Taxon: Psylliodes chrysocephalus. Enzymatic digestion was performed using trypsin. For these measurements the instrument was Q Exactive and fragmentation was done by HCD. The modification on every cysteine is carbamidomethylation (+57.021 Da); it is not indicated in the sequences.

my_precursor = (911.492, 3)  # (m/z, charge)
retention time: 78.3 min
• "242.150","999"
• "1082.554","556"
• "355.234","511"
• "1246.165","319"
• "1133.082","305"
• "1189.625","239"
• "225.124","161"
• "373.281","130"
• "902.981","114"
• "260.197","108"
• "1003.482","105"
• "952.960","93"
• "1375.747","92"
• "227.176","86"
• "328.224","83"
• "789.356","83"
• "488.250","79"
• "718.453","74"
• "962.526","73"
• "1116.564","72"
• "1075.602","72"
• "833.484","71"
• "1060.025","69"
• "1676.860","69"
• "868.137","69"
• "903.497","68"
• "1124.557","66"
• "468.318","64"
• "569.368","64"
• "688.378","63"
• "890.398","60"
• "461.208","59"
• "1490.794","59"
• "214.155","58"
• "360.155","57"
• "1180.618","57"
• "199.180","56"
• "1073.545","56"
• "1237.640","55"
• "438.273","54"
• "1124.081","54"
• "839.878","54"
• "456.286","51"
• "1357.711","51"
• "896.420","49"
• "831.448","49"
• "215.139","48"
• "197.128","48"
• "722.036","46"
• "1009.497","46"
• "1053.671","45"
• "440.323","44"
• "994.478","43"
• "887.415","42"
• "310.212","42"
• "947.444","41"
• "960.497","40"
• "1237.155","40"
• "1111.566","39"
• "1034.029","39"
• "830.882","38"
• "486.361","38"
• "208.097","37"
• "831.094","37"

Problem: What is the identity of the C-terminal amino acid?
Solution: Lysine [K].

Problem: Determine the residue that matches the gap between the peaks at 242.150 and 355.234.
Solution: For a gap of 113.084, the match is leucine or isoleucine (L/I), with residue mass 113.084.

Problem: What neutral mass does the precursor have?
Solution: 2731.454 Da, where the mass equals 3 times (m/z − 1.00728).

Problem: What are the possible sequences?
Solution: LQLLTPFDKWDGKDLEDMTILIK
Estimated probability: 99%

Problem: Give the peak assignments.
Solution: 197.13 (int LT-H2O), 199.18 (int LL-CO), 214.16 (a2), 215.14 (int LT), 225.12 (b2-NH3), 227.18 (int LL), 242.15 (b2), 260.20 (y2), 310.21 (int LLT-H2O), 328.22 (int LLT), 355.23 (b3), 360.16 (int PFD), 373.28 (y3), 440.32 (a4), 461.21 (int DMTI), 468.32 (b4), 486.36 (y4), 488.25 (int PFDK), 569.37 (b5), 688.38 (y12++), 718.45 (y6), 789.36 (int PFDKWD), 833.48 (y7), 902.98 (y15++), 960.50 (y16++), 962.53 (y8), 1034.03 (y17++), 1073.55 (b18++), 1075.60 (y9), 1082.55 (y18++), 1124.08 (y19-H2O++), 1124.56 (y19-NH3++), 1133.08 (y19++), 1189.63 (y20++), 1237.16 (b21++), 1237.64 (y21-NH3++), 1246.17 (y21++), 1357.71 (b11), 1375.75 (y12), 1490.79 (y13), 1676.86 (y14)

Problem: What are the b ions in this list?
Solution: b2, b3, b4, b5, b11, b18 and b21.

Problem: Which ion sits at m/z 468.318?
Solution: m/z: 468.318 | Ion: b4 | Description: the first 4 residues (LQLL), charge 1+

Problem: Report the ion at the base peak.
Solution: Identity of m/z 242.150: b2 - the first 2 residues (LQ), charge 1+.

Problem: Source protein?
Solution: Aconitate hydratase, mitochondrial (PSYICH_LOCUS15597, A0A9P0GMS2), residues 571 to 593.